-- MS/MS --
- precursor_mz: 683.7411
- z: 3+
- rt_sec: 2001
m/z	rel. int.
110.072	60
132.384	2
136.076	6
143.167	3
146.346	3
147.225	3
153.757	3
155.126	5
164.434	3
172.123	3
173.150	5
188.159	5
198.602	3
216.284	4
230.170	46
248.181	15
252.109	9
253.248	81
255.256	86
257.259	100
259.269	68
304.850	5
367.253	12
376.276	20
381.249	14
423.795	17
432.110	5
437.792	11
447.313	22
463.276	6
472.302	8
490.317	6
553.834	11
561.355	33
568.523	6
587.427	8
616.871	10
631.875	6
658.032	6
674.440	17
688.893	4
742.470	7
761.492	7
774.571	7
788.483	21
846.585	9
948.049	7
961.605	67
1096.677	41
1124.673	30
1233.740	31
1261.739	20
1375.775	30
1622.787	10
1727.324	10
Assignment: [TMT6plex]-K[TMT6plex]SSISYHNINAK[TMT6plex] (0.99)
Chemical formula: C83[13C]12H156N21[15N]3O25; Calculated monoisotopic mass: 2048.1987 Da; Error: +1.3 ppm; Matched intensity: 49%; Backbone bonds with an ion: 10 of 11; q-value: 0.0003; Neutral mass: 2048.201 Da; Order not shown by the fragments: none
Peak annotations: 376.28 [y1], 447.31 [y2], 561.36 [y3], 674.44 [y4], 788.48 [y5], 463.28 [y6++], 587.43 [b1], 761.49 [b3], 381.25 [b3++], 437.79 [b4++], 961.61 [b5], 1124.67 [b6], 1261.74 [b7], 1375.78 [b8], 472.30 [b5-H2O++], 553.83 [b6-H2O++], 1096.68 [a6], 1233.74 [a7], 110.07 [imm(H)], 136.08 [imm(Y)], 230.17 [intact tag]

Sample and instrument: The sample under study is from Lathyrus oleraceus subsp. oleraceus. Experimental condition: material: seed protein isolate. The proteins underwent trypsin digestion. The instrument was Q Exactive.